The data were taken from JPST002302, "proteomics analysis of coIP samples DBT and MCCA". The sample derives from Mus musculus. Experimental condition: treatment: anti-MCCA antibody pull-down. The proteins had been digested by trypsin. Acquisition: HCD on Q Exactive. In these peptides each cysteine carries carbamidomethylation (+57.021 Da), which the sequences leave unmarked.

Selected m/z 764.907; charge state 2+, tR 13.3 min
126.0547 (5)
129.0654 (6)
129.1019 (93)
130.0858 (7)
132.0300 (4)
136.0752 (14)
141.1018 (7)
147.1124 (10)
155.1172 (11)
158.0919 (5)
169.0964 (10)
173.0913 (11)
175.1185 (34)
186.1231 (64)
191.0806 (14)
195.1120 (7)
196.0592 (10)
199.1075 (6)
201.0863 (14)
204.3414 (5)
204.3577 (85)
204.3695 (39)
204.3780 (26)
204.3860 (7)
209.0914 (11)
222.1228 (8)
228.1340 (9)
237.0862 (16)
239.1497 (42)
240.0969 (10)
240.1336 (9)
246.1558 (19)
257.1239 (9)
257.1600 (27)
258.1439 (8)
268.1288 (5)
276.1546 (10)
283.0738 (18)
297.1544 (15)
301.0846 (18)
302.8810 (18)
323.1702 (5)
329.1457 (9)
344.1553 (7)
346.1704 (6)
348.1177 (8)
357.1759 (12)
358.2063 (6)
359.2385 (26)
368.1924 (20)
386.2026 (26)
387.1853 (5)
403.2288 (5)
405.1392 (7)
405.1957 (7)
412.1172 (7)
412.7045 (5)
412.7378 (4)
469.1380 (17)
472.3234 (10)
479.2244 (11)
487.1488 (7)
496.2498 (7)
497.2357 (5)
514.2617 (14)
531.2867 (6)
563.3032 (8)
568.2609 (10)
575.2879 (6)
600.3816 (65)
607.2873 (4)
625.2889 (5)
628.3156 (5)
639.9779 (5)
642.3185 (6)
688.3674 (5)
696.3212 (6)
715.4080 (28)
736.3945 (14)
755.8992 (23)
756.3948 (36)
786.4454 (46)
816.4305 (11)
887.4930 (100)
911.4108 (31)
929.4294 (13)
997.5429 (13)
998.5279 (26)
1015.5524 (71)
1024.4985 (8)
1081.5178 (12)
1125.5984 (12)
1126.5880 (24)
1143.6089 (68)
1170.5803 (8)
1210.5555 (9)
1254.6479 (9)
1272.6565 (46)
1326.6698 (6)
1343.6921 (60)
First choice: GKAEQQTADQLLAR
Assignment confidence: 0.99
Modified residues: none | Monoisotopic mass: 1527.8005 Da | Share of listed intensity explained: 60% | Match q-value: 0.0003 | Source protein: Laminin subunit gamma-1 (Lamc1, P02468) | Protein positions: 1326-1339 | Taxon: Mus musculus | Order taken from the database: none
Fragment annotation: y8 = 887.4930; y9 = 1015.5524; y10 = 1143.6089; y5 = 600.3816; b2 = 186.1231; y12 = 1343.6921; y7 = 786.4454; y11 = 1272.6565; b3-H2O = 239.1497; p-NH3++ = 756.3948; y1 = 175.1185; y6 = 715.4080; b3 = 257.1600; y9-NH3 = 998.5279; b4 = 386.2026; y3 = 359.2385; y10-NH3 = 1126.5880; p-H2O++ = 755.8992; b4-H2O = 368.1924; y2 = 246.1558; internal AE = 201.0863; y13++ = 736.3945; b5 = 514.2617; y9-H2O = 997.5429; b9 = 929.4294; y10-H2O = 1125.5984; internal DQL = 357.1759; internal TA = 173.0913; y4 = 472.3234; b2-NH3 = 169.0964; b3-NH3 = 240.1336; y11-H2O = 1254.6479; internal QQ = 257.1239; internal AEQ = 329.1457; y10-H2O++ = 563.3032; b11 = 1170.5803; b5-H2O = 496.2498; y12-NH3 = 1326.6698; b6 = 642.3185; a4 = 358.2063; b6-NH3 = 625.2889; y1-NH3 = 158.0919; b5-NH3 = 497.2357; y11-NH3++ = 628.3156